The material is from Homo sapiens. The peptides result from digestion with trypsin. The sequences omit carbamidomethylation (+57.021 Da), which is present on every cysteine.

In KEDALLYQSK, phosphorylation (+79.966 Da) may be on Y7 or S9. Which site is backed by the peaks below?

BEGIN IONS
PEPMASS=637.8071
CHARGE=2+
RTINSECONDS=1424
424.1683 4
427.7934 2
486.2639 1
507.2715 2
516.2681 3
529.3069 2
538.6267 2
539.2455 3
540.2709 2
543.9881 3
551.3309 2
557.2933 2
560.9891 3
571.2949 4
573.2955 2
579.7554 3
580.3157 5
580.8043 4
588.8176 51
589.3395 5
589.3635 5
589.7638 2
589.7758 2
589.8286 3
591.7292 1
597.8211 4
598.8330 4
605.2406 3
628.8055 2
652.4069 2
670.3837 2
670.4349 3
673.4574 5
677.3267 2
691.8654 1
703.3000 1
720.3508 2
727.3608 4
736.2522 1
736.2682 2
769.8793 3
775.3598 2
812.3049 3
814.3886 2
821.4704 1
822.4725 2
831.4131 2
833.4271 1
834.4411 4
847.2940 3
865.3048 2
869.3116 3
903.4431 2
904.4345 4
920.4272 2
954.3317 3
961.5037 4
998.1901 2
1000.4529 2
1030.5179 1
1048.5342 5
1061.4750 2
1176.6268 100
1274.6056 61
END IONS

b7 at 833.4271 and b8 at 961.5037: consistent with S9, not with Y7. Modification site S9, peptide KEDALLYQS[Phospho]K.

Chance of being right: 0.99
Assigned peaks: 605.2406 y4; 831.4131 y6; 557.2933 b5; 670.3837 b6; 833.4271 b7; 961.5037 b8; 424.1683 y3-18; 814.3886 y6-17; 1000.4529 y8-17; 1048.5342 y9-98; 540.2709 b5-17; 1030.5179 b9-98; 588.8176 prec-98^2; 628.8055 prec-18^2; 1274.6056 prec